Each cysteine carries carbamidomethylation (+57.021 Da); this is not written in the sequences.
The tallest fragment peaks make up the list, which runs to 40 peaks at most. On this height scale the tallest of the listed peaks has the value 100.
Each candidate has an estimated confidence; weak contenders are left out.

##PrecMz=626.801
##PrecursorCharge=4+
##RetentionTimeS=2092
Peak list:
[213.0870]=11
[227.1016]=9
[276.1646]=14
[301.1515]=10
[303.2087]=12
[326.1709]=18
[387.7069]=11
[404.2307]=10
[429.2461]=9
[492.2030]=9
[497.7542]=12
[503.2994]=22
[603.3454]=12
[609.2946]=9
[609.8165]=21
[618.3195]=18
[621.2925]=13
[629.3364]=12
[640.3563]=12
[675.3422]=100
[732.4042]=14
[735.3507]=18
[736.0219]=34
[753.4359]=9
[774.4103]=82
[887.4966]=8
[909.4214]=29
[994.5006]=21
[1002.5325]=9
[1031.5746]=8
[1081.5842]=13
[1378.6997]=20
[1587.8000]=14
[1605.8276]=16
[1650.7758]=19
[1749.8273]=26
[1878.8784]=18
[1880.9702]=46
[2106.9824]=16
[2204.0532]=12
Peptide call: TQAPDLEVDGEMHADAALSQHLR (very likely)
Mods: none | Formula: C104H166N32O38S | Calculated monoisotopic mass: 2503.1762 Da | Matched intensity: 42% | Bonds covered: 10 of 22 | Protein: NADP-dependent malic enzyme (CCNA_02704, A0A0H3CCV7) | Taxon: Caulobacter vibrioides
What each peak is:
- 640.3563: y5
- 753.4359: y6
- 1081.5842: y10
- 609.8165: y11(2+)
- 675.3422: y12(2+)
- 1650.7758: y15
- 1749.8273: y16
- 1878.8784: y17
- 2106.9824: y19
- 2204.0532: y20
- 735.3507: y20(3+)
- 301.1515: b3
- 404.2307: y7-17(2+)
- 213.0870: b2-17
- 609.2946: b6-17
- 326.1709: internal-PDL

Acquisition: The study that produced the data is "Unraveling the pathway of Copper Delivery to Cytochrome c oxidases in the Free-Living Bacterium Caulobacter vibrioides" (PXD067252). Sampled organism(s): Caulobacter vibrioides NA1000. The study examines how Caulobacter vibrioides delivers copper to its aa3-type and cbb3-type cytochrome c oxidases, including the roles of the FixI ATPase, the PccA chaperone, CtaG and the outer membrane receptor TccA. Label-free proteomics compared whole-cell proteomes of wild type and Cu-trafficking or oxidase mutants, and of cells grown aerobically or microaerobically in PYE medium. Sample conditions: strain: NA1000; material: whole cells. Digested with trypsin. Analysis was carried out on timsTOF Pro.